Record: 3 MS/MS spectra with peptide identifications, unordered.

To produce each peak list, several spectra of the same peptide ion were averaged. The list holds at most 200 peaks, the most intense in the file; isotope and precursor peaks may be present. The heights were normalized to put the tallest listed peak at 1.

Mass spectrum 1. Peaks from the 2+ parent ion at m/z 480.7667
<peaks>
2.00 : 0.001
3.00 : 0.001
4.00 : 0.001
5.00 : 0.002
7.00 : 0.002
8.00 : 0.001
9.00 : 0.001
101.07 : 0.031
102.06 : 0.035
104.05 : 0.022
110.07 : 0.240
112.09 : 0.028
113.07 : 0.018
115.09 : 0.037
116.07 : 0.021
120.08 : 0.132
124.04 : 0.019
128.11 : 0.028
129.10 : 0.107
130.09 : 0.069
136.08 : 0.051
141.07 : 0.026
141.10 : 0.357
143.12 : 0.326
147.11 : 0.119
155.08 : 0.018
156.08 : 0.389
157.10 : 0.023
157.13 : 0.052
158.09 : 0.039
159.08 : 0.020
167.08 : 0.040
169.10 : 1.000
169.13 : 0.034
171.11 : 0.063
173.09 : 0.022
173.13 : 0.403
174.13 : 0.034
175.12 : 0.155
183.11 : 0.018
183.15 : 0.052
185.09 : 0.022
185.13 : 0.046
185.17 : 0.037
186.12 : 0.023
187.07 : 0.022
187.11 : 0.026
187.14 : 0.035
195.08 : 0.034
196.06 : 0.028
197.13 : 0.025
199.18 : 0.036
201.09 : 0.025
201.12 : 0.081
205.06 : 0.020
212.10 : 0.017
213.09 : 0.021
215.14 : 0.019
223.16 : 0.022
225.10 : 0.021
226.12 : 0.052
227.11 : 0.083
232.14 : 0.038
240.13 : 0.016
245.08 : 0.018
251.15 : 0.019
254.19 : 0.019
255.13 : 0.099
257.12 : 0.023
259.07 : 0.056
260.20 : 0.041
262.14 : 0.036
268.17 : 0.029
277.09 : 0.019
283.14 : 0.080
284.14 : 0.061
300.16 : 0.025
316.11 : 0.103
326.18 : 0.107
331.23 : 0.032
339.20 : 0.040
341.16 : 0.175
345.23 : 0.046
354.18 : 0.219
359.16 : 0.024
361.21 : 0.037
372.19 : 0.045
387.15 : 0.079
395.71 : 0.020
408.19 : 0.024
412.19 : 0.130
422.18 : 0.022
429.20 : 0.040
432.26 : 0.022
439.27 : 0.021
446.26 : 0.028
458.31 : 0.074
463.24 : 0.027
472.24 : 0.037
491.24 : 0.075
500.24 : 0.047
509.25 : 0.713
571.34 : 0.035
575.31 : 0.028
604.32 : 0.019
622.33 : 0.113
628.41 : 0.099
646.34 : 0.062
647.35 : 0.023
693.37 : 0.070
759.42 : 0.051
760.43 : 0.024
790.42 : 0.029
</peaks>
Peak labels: H immonium at 110.07, a2 at 143.12, y1 at 156.08, b2 at 171.11, PAG internal at 226.12, y2 at 227.11, y6++ at 255.13, AGGA internal at 257.12, b3 at 268.17, PAGG internal at 283.14, y3 at 284.14, b4 at 339.20, y4 at 341.16, PAGGA internal at 354.18, y9++ at 395.71, y5 at 412.19, y6 at 509.25, y7 at 622.33, y8 at 693.37, y9 at 790.42
Leading candidate: GIPALPAGGAH, 99%
Share of listed intensity explained: 37%; Order not shown by the fragments: G1-I2

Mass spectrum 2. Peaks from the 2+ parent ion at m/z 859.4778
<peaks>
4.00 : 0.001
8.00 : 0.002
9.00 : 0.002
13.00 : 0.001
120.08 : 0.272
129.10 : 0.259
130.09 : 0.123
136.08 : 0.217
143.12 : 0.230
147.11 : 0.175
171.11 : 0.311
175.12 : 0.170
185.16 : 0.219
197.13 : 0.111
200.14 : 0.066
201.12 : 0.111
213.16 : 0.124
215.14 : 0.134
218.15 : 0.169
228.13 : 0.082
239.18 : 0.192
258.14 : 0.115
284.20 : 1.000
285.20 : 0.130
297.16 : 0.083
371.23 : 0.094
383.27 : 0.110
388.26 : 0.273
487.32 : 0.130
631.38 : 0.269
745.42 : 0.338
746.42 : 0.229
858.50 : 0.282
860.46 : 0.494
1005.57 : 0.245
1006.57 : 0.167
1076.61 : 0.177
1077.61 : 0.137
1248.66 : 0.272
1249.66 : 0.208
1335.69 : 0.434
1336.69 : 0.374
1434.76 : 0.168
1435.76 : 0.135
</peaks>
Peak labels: F immonium at 120.08, y1-H2O at 129.10, y1-NH3 at 130.09, a2 at 143.12, y1 at 147.11, b2 at 171.11, IV-CO internal at 185.16, y2-H2O at 200.14, y2-NH3 at 201.12, IV internal at 213.16, y2 at 218.15, IN internal at 228.13, b3 at 284.20, b3 13C at 285.20, y4-NH3 at 371.23, b4 at 383.27, y4 at 388.26, y5 at 487.32, y7 at 631.38, y8 at 745.42, y8 13C at 746.42, y10 at 1005.57, y10 13C at 1006.57, y11 at 1076.61, y11 13C at 1077.61, y13 at 1248.66, y13 13C at 1249.66, y14 at 1335.69, y14 13C at 1336.69, y15 at 1434.76, y15 13C at 1435.76
Leading candidate: GLIVSGDAFINGSVGLAK, 99%
Share of listed intensity explained: 80%; Order not shown by the fragments: G1-L2, G6-D7, F9-I10, G12-S13, G15-L16

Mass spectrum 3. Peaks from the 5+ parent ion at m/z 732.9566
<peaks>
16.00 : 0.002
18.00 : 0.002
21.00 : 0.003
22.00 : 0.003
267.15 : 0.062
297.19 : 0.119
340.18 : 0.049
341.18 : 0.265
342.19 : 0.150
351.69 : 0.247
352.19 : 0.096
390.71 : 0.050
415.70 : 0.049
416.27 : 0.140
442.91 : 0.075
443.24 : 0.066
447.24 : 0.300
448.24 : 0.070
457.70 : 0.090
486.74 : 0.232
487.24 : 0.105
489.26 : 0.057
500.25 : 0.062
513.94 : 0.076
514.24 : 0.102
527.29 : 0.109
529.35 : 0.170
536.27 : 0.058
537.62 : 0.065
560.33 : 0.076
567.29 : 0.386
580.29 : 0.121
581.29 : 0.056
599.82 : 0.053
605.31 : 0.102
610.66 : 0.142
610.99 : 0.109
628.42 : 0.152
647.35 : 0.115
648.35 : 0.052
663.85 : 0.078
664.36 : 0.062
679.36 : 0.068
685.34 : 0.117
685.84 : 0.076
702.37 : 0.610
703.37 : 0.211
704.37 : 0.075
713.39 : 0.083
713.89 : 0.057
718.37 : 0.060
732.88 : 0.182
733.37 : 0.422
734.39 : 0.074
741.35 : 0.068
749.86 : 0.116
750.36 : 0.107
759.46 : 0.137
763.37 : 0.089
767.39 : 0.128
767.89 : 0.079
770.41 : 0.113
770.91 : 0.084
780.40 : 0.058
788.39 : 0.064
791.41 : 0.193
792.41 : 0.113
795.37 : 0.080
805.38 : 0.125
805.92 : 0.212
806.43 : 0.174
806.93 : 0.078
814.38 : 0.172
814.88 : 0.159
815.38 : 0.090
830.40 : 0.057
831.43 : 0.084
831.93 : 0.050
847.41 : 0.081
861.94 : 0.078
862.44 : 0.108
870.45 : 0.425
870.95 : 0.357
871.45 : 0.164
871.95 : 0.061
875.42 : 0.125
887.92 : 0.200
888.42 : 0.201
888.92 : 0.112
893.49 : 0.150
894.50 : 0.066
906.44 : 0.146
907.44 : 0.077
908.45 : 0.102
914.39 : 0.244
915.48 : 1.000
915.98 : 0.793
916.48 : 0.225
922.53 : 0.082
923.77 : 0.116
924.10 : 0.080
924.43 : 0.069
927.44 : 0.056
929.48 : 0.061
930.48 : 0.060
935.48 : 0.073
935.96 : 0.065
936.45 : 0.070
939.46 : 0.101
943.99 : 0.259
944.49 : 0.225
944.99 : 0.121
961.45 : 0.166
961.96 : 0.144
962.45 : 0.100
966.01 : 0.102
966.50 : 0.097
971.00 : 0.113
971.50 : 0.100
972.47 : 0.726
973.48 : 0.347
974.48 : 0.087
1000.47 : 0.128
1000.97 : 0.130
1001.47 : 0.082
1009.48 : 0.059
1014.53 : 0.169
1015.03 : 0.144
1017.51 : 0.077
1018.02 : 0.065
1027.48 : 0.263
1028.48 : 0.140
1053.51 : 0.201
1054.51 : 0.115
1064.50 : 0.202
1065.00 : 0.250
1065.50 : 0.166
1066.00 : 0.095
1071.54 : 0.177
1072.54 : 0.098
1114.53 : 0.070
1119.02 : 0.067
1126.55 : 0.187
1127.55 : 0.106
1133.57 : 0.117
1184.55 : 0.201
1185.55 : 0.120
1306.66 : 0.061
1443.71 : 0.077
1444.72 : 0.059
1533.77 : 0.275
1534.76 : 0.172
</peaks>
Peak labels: b6++ at 340.18, b7++ at 390.71, b12+++ at 442.91, b12+++ 13C at 443.24, y4 at 447.24, y4 13C at 448.24, y14+++ at 500.25, b14+++ at 513.94, b15+++ at 537.62, y5 at 560.33, b5 at 580.29, b5 13C at 581.29, b11++ at 599.82, y6 at 647.35, y6 13C at 648.35, b12++ at 663.85, b12++ 13C at 664.36, b6 at 679.36, y13++ at 685.34, y13++ 13C at 685.84, b13++ at 713.39, b13++ 13C at 713.89, y14++ at 749.86, y14++ 13C at 750.36, b14++ at 770.41, b14++ 13C at 770.91, b7 at 780.40, y8 at 791.41, y8 13C at 792.41, y15-H2O++ at 805.38, y15++ at 814.38, y15++ 13C at 814.88, y15++ 13C2 at 815.38, b16-NH3++ at 861.94, b16-NH3++ 13C at 862.44, b16++ at 870.45, b16++ 13C at 870.95, b16++ 13C2 at 871.45, b16++ 13C3 at 871.95, y16++ at 887.92, y16++ 13C at 888.42, y16++ 13C2 at 888.92, b8 at 893.49, b8 13C at 894.50, y9 at 906.44, y9 13C at 907.44, b17-NH3++ at 935.48, b17++ at 943.99, b17++ 13C at 944.49, b17++ 13C2 at 944.99, y17++ at 961.45, y17++ 13C at 961.96, y17++ 13C2 at 962.45, b18++ at 1017.51, b18++ 13C at 1018.02, y10 at 1053.51, y10 13C at 1054.51, y11 at 1184.55, y11 13C at 1185.55
Leading candidate: GKEQHVTIPAHQVNAEFFEEGKMFDGSSIGGWK, 99%
Share of listed intensity explained: 34%; Order not shown by the fragments: G1-H5, P9-H11, G21-K22, G26-S27, G30-K33

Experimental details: Sample species: Escherichia coli. Tandem mass spectra were obtained by HCD.